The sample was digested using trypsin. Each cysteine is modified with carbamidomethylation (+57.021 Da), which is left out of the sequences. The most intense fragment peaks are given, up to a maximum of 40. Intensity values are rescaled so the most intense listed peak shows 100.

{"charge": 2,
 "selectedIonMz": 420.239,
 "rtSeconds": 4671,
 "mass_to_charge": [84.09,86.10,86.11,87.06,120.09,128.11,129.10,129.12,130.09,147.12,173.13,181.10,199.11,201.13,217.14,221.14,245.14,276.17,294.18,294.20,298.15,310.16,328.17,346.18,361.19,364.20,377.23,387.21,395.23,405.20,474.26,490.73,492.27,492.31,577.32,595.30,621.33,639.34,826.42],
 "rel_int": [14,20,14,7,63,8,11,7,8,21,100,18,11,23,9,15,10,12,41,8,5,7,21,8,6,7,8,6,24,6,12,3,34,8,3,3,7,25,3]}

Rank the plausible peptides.
* SLFPTFK (confidence 0.99)

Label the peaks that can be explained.
y2: 294.18
y3: 395.23
y4: 492.27
y5: 639.34
y1-H2O: 129.10
y2-H2O: 276.17
y3-H2O: 377.23
y4-H2O: 474.26
y5-H2O: 621.33
a2: 173.13
int. FPT-H2O: 328.17
int. FPT: 346.18